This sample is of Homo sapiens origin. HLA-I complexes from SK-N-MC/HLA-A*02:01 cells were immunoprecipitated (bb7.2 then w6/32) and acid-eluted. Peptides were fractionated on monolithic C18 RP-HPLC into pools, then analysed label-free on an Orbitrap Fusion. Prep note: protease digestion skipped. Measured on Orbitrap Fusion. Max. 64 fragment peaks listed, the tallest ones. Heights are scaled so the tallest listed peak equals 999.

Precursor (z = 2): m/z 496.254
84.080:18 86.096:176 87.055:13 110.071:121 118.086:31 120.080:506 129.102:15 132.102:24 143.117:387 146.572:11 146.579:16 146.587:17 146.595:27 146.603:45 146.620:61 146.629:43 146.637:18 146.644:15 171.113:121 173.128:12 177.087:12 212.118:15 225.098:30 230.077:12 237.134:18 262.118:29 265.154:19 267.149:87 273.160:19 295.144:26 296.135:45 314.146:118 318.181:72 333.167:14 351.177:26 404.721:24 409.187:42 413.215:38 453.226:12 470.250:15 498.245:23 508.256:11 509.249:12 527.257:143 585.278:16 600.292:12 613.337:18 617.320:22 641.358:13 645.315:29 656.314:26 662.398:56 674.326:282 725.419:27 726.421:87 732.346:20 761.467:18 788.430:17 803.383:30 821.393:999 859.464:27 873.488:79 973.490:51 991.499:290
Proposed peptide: GIFFNVHSA, probability 0.99
Modified residues: none
Calculated monoisotopic mass: 990.4923 Da
Explained intensity: 79%
Bonds covered: 6 of 8
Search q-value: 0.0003
Protein match: Ribonuclease kappa (RNASEK, Q6P5S7)
Residues: 69-77
Protein's organism: Homo sapiens
Observed mass: 990.493 Da
Order not shown by the fragments: G1-I2, S8-A9
Peak assignments:
| m/z | ion |
|---|---|
| 821.393 | y7 |
| 120.080 | immonium F |
| 143.117 | a2 |
| 991.499 | parent |
| 674.326 | y6 |
| 86.096 | immonium L/I |
| 527.257 | y5 |
| 171.113 | b2 |
| 110.071 | immonium H |
| 314.146 | y3 |
| 267.149 | FF-CO internal |
| 318.181 | b3 |
| 296.135 | y3-H2O |
| 409.187 | FFN internal |
| 413.215 | y4 |
| 225.098 | HS internal |
| 803.383 | y7-H2O |
| 262.118 | FN internal |
| 656.314 | y6-H2O |
| 351.177 | NVH internal |
| 295.144 | FF internal |
| 498.245 | FNVH internal |
| 237.134 | VH internal |
| 87.055 | immonium N |
| 177.087 | y2 |
| 509.249 | y5-H2O |
| 508.256 | FFNV internal |